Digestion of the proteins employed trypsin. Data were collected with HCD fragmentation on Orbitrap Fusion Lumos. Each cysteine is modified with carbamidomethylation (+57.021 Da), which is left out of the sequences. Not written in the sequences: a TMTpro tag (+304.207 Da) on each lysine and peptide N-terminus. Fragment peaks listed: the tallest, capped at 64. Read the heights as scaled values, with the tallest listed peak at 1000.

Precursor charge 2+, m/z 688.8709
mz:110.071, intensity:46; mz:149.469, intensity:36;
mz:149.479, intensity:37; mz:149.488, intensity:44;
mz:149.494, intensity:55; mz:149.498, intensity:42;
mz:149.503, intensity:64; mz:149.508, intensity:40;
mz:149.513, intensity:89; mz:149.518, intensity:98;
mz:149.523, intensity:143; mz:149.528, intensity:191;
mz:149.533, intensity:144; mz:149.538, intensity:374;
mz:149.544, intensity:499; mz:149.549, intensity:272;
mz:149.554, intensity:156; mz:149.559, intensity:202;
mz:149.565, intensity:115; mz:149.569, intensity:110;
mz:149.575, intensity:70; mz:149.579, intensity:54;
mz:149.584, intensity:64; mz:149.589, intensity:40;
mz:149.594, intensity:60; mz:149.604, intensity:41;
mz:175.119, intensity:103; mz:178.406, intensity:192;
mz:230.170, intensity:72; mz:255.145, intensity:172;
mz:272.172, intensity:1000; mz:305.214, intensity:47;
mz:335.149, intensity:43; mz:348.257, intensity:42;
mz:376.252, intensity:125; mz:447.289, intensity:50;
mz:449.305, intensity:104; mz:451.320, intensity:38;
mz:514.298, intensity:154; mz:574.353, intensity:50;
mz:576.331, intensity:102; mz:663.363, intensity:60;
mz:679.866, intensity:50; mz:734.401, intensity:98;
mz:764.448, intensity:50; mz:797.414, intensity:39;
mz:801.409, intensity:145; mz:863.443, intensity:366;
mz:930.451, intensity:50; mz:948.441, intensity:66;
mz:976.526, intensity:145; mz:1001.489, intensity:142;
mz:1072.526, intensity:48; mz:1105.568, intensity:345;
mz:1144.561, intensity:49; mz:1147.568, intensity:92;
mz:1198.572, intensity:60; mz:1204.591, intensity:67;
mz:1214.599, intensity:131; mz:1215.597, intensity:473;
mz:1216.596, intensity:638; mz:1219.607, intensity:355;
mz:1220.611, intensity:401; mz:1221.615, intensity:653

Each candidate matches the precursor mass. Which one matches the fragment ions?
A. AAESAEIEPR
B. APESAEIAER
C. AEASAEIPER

The answer is A, AAESAEIEPR.

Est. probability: 99%
Matched peaks: 272.172 [y2], 863.443 [b6], 1105.568 [b8], 255.145 [y2-NH3], 514.298 [y4], 801.409 [y7], 976.526 [b7], 1001.489 [y9], 376.252 [b1], 175.119 [y1], 576.331 [b3], 734.401 [b5], 663.363 [b4], 679.866 [prec-H2O²⁺], 930.451 [y8], 447.289 [b2], 305.214 [tag ion], 348.257 [a1]